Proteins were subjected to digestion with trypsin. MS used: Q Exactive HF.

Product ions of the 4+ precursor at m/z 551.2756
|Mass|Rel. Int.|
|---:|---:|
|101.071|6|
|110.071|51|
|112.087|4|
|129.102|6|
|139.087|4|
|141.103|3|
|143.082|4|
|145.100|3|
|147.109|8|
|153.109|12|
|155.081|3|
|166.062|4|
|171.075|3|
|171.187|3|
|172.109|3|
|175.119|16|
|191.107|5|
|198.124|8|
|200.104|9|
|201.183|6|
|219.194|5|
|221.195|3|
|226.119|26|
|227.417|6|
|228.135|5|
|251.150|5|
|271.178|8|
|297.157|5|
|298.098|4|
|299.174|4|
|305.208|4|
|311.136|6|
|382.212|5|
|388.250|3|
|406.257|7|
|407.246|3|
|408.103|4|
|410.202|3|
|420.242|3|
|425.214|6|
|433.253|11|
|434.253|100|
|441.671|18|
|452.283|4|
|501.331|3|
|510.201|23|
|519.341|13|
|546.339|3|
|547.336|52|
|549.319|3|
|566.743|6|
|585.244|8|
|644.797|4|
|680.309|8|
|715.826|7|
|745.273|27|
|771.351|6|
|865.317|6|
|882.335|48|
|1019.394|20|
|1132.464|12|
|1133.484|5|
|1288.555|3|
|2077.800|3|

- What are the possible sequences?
  (+304.21)-ELPQAAGVLHHC(+57.02)C(+57.02)SYR
Conf.: confident, 99%
Could also be: none found

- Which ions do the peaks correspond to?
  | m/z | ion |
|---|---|
| 101.07 | Imm-Q |
| 110.07 | Imm-H |
| 112.09 | Imm-R-NH3 |
| 143.08 | int(AA) |
| 172.11 | int(QA-CO) |
| 175.12 | y1 |
| 198.12 | int(PQ-CO) |
| 200.10 | int(QA) |
| 226.12 | int(PQ) |
| 228.14 | int(AGV) |
| 251.15 | int(LH) |
| 297.16 | int(PQA) |
| 298.10 | int(HC(+57.02)) |
| 299.17 | int(AAGV) |
| 406.26 | a1 |
| 408.10 | int(C(+57.02)C(+57.02)S) |
| 425.21 | y3 |
| 434.25 | b1 |
| 441.67 | y6^2 |
| 510.20 | y7^2 |
| 519.34 | a2 |
| 547.34 | b2 |
| 566.74 | y8^2 |
| 585.24 | y4 |
| 680.31 | y11^2 |
| 715.83 | y12^2 |
| 745.27 | y5 |
| 865.32 | y6-NH3 |
| 882.34 | y6 |
| 1019.39 | y7 |
| 1288.56 | y10 |

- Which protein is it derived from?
  Amine oxidase (LOC102170459, A0A452G0A7), residues 186 to 201; it is shared, with other genes numbering 4.

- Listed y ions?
  y1, y3, y4, y5, y6, y7, y8, y10, y11 and y12.